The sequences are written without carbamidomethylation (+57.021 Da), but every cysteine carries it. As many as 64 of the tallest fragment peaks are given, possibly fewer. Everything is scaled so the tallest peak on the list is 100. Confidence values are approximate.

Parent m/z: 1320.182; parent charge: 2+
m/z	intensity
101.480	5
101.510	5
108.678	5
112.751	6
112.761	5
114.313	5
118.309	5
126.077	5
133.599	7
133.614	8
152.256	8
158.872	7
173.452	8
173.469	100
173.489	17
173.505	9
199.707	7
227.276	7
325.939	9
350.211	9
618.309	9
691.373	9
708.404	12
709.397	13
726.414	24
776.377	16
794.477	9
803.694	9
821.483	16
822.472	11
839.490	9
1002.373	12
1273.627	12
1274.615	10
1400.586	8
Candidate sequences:
1) AALTVGNVLPIGEMPEGTIASNVEEK, 0.60
2) none of these, 0.40
Interpreted peaks:
y5 618.309
y7 776.377
y12 1273.627
b8 726.414
b9 839.490
b8-H2O 708.404
b9-H2O 821.483
b9-NH3 822.472

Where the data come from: Taxon: Schizosaccharomyces japonicus. Experimental condition: material: vegetative cells; genotype: Pab2-TurboID fusion; treatment: bait: Pab2-TurboID proximity labeling; extract: streptavidin enrichment of biotinylated proteins. For digestion, trypsin was used. Instrument used: Orbitrap Fusion. Fragmentation used: HCD.